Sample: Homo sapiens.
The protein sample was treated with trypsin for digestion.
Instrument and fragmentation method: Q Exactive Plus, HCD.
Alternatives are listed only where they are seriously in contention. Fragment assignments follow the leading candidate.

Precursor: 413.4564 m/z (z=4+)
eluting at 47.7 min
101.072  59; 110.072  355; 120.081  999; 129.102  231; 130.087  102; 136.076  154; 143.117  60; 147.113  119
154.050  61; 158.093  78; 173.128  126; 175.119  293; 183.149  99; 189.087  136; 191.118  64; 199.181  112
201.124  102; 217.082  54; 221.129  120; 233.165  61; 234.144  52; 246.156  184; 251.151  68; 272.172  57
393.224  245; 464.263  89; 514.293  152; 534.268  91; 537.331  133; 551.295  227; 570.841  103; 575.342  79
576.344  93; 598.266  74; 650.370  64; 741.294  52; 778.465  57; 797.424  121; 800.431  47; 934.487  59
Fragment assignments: imm H at 110.072, imm F at 120.081, imm Y at 136.076, y_1-NH3 at 158.093, a_2 at 173.128, y_1 at 175.119, internal-SE-CO at 189.087, b_2 at 201.124, internal-SE at 217.082, y_2 at 246.156, y_3 at 393.224, y_4 at 464.263, y_5-NH3 at 534.268, y_5 at 551.295, y_6 at 650.370, y_7 at 797.424, y_8 at 934.487
Candidates:
  LSEYSHHFVSAFAR (prob. 99%)
Calculated monoisotopic mass: 1649.7950 Da | Error: +0.9 ppm | Bonds covered: 9 of 13 | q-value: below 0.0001 | Protein: Plexin-B1 (PLXNB1, O43157) | Residues the ladder does not order: L1-S2, E3-H6